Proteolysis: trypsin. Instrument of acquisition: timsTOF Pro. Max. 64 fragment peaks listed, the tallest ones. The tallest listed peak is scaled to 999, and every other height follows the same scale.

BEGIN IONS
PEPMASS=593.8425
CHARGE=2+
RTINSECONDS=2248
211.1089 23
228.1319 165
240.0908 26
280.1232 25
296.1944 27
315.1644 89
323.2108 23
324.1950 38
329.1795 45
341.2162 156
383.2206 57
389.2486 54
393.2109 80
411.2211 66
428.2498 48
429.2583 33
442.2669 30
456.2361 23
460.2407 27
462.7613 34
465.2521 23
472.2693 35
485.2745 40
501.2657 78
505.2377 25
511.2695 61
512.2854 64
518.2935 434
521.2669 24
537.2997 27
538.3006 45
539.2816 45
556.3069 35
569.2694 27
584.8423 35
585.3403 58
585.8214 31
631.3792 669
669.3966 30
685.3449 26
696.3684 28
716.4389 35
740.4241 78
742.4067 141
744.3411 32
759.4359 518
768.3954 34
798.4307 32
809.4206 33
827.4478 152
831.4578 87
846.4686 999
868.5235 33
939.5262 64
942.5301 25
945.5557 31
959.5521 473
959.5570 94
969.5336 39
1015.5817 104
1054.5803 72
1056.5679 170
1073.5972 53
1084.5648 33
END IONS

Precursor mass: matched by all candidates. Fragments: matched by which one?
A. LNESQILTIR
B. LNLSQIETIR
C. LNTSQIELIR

Answer B: LNLSQIETIR.

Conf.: secure
Ion assignments: b2-NH3 (211.11); b2 (228.13); internal NLS (315.16); b3-H2O (323.21); b3-NH3 (324.20); internal LSQ (329.18); b3 (341.22); y3 (389.25); b4-NH3 (411.22); b4 (428.25); internal LSQI (442.27); y4-NH3 (501.27); y4 (518.29); y9++ (537.30); b5-H2O (538.30); b5-NH3 (539.28); b5 (556.31); prec-H2O++ (584.84); prec-NH3++ (585.34); y5 (631.38); b6 (669.40); y6-NH3 (742.41); y6 (759.44); b7 (798.43); y7 (846.47); y8-NH3 (942.53); y8 (959.55); y9-NH3 (1056.57); y9 (1073.60)